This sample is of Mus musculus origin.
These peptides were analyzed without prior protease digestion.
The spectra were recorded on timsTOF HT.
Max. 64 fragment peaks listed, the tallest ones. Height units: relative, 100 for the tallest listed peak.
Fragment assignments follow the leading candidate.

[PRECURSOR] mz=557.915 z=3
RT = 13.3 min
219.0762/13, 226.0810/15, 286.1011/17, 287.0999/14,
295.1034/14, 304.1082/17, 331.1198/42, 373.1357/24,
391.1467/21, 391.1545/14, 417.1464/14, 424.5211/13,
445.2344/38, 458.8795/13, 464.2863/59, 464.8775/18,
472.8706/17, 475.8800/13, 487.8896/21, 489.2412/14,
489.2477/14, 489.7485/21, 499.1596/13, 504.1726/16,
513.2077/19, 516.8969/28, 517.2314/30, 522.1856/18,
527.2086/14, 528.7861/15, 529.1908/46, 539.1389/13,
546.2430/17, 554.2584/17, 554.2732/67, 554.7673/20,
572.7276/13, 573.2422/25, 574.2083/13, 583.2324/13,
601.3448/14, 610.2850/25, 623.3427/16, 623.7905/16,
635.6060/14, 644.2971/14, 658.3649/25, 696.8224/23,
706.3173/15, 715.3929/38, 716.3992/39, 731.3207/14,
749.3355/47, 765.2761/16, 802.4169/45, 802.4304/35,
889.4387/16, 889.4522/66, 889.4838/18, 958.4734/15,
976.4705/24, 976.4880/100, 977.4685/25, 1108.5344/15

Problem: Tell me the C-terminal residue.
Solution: That is lysine (K).

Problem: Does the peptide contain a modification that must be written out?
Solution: No, nothing to report.

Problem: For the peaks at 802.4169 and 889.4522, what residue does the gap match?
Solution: The gap equals 87.0353 and corresponds to serine (S), which has a residue mass of 87.0320.

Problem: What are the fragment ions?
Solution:
* 464.2863 = y4
* 601.3448 = y5
* 658.3649 = y6
* 715.3929 = y7
* 802.4169 = y8
* 889.4522 = y9
* 445.2344 = y9²⁺
* 976.4880 = y10
* 554.2732 = y11²⁺
* 749.3355 = y15²⁺
* 958.4734 = y10-H2O
* 610.2850 = y12-NH3²⁺
* 696.8224 = y14-H2O²⁺
* 331.1198 = b4-H2O
* 765.2761 = b8-H2O
* 391.1467 = int(SSSE)

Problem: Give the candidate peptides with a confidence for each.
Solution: SSSSSEMSSSGGHFGLK, 99%